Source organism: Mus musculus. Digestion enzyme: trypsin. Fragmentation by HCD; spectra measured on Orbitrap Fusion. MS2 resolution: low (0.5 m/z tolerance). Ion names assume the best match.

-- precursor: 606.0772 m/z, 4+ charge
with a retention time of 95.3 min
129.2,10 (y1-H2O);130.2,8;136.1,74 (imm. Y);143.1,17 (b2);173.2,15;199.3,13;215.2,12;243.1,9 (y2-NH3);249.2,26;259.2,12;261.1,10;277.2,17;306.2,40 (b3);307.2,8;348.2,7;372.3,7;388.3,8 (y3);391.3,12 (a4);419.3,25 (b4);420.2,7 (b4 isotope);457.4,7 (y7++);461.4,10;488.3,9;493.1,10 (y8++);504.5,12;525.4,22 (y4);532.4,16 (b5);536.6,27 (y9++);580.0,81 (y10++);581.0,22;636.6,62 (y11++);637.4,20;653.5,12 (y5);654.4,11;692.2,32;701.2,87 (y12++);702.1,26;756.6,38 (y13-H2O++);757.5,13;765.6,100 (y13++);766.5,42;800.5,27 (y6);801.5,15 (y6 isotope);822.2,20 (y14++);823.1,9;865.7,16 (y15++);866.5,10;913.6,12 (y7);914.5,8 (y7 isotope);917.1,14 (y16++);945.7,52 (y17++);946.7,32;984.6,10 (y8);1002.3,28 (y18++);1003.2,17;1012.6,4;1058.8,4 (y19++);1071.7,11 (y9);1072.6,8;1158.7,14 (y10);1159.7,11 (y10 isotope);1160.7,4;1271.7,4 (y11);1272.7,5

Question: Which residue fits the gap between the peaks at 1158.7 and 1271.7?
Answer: A difference of 113.0 is observed; it matches leucine or isoleucine (L/I), residue mass 113.1.

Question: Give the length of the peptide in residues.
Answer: The peptide has 22 residues.

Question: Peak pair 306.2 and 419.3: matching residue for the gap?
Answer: A difference of 113.1 is observed; it matches leucine or isoleucine (L/I), residue mass 113.1.

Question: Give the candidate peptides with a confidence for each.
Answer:
- AAYLLGCSLEELSSAIFKHQLK (99%)

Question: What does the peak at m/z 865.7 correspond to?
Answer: m/z 865.7 = y15++; the last 15 residues (SLEELSSAIFKHQLK), charge 2+.

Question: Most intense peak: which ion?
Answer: m/z 765.6: y13++, the last 13 residues (EELSSAIFKHQLK), charge 2+.

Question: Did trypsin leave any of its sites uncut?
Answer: The missed-cleavage count is 1, with no cut after K18.